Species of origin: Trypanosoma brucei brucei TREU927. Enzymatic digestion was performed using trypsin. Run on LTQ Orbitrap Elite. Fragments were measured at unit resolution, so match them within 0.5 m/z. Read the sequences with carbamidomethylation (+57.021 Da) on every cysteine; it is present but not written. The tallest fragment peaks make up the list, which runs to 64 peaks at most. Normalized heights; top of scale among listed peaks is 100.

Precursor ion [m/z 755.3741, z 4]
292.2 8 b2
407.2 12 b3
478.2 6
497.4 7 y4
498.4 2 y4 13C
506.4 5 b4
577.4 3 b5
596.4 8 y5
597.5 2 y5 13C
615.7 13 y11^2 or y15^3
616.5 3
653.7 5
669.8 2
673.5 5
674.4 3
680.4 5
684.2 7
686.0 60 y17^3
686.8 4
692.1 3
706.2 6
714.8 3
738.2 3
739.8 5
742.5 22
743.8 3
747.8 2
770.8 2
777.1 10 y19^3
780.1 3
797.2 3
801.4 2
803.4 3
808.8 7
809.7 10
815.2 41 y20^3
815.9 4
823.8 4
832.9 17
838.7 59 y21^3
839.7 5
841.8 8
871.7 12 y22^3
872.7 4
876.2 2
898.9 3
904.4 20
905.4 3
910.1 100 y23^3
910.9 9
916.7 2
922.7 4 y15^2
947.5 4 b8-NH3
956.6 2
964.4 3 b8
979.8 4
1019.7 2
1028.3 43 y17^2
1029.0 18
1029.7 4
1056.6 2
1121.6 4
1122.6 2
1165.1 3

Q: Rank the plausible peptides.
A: YQDVANSWPNYWQHPSVNHVVPKPR
Posterior probability: 99%

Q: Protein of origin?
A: Uncharacterized protein (Tb03.27F10.650, Q57WW5), residues 140 to 164.

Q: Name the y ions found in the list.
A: y4, y5, y15, y17, y19, y20, y21, y22 and y23.

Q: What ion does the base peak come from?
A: Peak m/z 910.1 -> y23^3: the last 23 residues (DVANSWPNYWQHPSVNHVVPKPR), charge 3+.

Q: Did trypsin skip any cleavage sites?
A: No missed sites.